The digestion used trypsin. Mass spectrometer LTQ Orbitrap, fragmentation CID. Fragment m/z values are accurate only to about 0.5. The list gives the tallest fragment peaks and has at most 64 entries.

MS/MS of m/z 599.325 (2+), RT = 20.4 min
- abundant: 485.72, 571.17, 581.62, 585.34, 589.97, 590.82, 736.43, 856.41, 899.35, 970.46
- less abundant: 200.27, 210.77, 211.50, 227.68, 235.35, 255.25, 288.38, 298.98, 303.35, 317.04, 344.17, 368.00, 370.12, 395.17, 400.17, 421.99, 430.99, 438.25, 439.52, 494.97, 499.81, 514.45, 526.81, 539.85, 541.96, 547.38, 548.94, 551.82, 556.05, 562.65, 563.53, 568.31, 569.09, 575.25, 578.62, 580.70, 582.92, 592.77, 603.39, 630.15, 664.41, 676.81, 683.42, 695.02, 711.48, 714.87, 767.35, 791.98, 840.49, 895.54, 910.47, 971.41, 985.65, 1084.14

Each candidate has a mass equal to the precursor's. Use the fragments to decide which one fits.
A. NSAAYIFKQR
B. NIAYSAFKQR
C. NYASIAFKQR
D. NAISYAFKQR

B, which is NIAYSAFKQR.

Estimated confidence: 0.99
Annotated peaks: 303.35 is y2 | 430.99 is y3 | 736.43 is y6 | 899.35 is y7 | 970.46 is y8 | 485.72 is y8^2 | 298.98 is b3 | 767.35 is b7 | 895.54 is b8 | 200.27 is a2 | 589.97 is precursor-H2O^2 | 971.41 is y8+i